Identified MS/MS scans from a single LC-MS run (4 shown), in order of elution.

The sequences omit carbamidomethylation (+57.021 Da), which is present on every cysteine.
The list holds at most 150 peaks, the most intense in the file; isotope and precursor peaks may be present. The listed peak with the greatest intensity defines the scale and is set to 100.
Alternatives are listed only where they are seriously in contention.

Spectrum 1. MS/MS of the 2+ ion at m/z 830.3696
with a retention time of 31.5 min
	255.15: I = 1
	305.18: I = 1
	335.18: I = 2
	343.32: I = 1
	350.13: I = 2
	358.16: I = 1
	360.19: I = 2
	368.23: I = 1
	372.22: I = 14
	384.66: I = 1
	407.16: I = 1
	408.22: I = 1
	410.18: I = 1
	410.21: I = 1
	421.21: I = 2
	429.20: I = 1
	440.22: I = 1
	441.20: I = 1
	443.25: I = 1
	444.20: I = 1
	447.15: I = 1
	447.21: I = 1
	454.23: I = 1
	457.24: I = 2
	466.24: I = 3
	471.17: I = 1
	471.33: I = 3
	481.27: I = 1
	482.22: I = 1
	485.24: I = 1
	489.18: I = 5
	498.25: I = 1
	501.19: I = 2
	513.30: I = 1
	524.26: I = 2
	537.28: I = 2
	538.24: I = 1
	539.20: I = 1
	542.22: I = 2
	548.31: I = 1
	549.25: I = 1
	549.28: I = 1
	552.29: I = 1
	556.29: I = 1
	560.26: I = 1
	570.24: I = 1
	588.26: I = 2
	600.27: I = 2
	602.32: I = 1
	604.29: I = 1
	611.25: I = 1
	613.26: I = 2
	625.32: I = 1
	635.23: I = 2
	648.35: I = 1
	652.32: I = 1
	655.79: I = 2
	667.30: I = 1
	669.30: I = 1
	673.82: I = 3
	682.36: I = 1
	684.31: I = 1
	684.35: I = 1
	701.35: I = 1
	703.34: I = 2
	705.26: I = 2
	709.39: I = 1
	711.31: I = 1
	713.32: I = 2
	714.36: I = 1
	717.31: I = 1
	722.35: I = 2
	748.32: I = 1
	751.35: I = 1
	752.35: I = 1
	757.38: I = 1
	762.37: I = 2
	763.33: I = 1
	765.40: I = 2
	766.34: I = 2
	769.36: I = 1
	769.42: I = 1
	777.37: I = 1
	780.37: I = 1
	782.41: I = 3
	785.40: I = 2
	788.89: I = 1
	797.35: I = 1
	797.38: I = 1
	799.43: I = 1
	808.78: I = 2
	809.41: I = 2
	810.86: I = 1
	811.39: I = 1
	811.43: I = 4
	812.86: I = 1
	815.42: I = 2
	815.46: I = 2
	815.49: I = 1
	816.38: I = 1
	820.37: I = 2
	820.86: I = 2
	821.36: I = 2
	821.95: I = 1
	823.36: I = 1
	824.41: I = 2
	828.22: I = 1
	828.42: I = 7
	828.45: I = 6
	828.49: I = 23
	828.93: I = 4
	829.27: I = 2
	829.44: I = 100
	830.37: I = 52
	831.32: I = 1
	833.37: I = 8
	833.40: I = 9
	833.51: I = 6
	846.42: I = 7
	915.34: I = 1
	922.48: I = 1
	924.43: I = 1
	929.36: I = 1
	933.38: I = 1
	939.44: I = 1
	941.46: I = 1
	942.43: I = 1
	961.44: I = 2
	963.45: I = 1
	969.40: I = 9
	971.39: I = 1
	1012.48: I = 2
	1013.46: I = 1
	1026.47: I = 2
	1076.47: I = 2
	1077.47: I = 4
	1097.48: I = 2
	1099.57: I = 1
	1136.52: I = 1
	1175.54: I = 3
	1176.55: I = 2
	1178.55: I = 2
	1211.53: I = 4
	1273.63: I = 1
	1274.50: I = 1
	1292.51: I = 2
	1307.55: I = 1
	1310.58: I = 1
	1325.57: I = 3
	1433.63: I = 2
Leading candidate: SFDVNKPGSDYDGMK
Posterior probability: 0.90
Calculated monoisotopic mass: 1658.7246 Da
Precursor mass error: +0.0 ppm
Matched intensity: 19%
Precursor neutral mass: 1658.725 Da
Peak annotations: 830.37 p^2, 969.40 y9, 1211.53 y11, 1325.57 b12, 821.36 p-18^2, 655.79 y12^2, 713.32 y13^2, 350.13 b3, 335.18 y3, 613.26 y5, 1097.48 y10, 748.32 b14-18^2, 1307.55 b12-18, 549.25 y10^2, 1310.58 y12

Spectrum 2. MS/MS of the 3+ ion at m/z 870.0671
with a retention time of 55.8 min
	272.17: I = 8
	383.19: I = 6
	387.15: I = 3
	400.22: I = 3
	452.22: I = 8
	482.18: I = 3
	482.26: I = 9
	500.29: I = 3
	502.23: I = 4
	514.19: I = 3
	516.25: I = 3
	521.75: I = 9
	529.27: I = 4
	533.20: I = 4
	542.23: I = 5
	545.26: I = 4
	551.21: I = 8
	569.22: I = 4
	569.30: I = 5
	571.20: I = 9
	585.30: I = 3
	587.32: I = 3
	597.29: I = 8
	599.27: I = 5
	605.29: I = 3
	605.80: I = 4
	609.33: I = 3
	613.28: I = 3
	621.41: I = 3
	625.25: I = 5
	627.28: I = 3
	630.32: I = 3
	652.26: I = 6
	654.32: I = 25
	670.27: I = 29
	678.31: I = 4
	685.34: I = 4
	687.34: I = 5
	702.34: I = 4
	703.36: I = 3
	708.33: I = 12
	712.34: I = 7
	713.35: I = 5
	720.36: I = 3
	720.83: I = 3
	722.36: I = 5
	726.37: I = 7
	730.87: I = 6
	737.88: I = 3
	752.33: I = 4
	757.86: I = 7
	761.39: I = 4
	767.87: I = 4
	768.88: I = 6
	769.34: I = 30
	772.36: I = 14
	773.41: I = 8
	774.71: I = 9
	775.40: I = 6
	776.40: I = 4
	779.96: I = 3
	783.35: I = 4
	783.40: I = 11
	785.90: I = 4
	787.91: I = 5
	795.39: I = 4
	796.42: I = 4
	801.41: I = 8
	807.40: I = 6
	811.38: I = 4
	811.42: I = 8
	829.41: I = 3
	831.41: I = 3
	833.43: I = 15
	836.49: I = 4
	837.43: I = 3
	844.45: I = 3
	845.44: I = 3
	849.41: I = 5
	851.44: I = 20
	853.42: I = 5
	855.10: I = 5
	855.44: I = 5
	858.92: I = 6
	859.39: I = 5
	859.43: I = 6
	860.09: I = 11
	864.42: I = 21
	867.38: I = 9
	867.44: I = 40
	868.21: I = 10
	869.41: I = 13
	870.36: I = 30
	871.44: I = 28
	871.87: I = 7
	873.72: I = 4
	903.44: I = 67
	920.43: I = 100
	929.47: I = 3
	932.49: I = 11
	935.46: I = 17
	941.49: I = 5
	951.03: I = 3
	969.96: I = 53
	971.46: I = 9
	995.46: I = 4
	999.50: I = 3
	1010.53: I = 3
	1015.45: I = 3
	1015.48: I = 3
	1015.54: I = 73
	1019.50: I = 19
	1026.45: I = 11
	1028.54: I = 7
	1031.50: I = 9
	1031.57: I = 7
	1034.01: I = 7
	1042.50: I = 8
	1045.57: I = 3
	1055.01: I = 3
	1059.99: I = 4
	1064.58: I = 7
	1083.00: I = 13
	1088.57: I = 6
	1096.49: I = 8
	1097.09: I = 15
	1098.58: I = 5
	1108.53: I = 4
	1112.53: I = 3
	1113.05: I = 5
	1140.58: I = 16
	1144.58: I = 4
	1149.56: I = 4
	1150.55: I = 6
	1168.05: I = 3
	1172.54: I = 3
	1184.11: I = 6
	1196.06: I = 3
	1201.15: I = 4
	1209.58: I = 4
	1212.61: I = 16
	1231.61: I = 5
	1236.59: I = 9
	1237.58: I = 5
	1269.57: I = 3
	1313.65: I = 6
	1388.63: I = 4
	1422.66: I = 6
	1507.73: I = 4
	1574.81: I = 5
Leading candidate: GDDPDAVVPGLMAAGEAACASVHGANR
Posterior probability: 0.90
Calculated monoisotopic mass: 2607.1806 Da
Precursor mass error: -0.4 ppm
Matched intensity: 23%
Precursor neutral mass: 2607.179 Da
Peak annotations: 920.43 y19^2, 969.96 y20^2, 769.34 b8, 670.27 b7, 1019.50 y21^2, 571.20 b6, 482.26 internal-PDAVV, 521.75 y10^2, 811.42 y8, 1042.50 y10, 1096.49 b23^2, 383.19 internal-PDAV, 652.26 b7-18, 722.36 y7-18, 1209.58 y25-18^2, 1055.01 y22^2, 1112.53 y23^2

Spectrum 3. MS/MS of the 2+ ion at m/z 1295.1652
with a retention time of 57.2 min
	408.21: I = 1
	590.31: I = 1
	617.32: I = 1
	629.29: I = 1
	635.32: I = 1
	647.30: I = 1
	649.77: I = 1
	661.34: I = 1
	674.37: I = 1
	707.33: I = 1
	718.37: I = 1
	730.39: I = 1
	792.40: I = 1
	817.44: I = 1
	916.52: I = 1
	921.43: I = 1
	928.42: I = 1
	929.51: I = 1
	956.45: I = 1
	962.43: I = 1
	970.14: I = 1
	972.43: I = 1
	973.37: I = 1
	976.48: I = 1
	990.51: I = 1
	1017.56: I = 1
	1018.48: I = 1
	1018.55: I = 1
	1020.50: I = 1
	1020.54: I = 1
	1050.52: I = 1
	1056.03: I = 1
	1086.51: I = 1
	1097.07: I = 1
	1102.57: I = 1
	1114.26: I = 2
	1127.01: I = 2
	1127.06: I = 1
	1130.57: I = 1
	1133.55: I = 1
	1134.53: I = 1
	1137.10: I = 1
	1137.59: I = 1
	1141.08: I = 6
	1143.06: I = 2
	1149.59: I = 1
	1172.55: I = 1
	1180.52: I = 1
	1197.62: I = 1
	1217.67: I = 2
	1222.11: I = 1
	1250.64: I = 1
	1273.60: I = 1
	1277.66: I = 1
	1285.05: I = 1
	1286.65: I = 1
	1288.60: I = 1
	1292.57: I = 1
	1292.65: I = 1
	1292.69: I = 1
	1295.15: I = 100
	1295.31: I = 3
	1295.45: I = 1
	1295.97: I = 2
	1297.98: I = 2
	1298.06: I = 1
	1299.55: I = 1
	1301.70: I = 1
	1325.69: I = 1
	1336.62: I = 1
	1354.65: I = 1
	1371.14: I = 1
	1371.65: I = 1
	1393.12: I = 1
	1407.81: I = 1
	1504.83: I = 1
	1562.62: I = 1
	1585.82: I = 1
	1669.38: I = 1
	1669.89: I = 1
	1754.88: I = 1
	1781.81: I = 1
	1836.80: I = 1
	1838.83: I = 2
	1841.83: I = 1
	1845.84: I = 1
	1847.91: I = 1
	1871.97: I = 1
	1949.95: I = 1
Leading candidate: VVAESDGGEQLSTVSITVVGASGDLAK
Posterior probability: 0.90
Calculated monoisotopic mass: 2588.3181 Da
Precursor mass error: -0.9 ppm
Matched intensity: 8%
Precursor neutral mass: 2588.316 Da
Peak annotations: 1217.67 y13, 1017.56 y11, 718.37 y8, 1504.83 y16, 1273.60 b13, 1172.55 b12, 1354.65 b14-18, 817.44 y9, 916.52 y10, 1286.65 p-17^2, 1018.55 y11+i, 1754.88 b18-18, 590.31 y6, 1871.97 b19, 929.51 y19-17^2, 661.34 y7, 972.43 b10

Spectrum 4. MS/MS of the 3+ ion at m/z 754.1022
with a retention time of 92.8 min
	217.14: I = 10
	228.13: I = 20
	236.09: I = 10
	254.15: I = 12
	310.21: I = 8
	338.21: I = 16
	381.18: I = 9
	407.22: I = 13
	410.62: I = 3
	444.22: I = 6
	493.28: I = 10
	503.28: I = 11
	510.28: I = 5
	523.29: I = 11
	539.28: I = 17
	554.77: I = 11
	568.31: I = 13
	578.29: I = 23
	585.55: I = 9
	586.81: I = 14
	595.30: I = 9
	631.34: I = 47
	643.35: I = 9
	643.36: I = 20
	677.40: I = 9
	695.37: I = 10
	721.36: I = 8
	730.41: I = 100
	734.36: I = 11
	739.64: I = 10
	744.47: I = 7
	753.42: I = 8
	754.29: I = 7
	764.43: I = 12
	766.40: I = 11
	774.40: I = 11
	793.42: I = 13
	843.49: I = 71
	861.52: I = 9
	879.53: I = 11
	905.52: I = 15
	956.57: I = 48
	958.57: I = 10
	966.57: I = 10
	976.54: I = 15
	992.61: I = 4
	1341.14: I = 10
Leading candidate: (-17.03)-QLINSGPVIASQLLLVDEVIR
Posterior probability: 0.90
Calculated monoisotopic mass: 2259.2838 Da
Precursor mass error: +0.4 ppm
Matched intensity: 56%
Precursor neutral mass: 2259.285 Da
Peak annotations: 730.41 y6, 843.49 y7, 956.57 y8, 631.34 y5, 578.29 b6-18, 228.13 internal-IN, 539.28 b5, 338.21 b3, 976.54 b10, 905.52 b9, 254.15 internal-GPV, 774.40 b8-18, 861.52 y16^2, 310.21 a3

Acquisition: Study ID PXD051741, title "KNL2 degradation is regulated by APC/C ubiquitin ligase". Source organism: Arabidopsis thaliana. Sample conditions: extract: IgG bead affinity purification, in-gel tryptic digest. Digested with trypsin. Acquisition was done on maXis.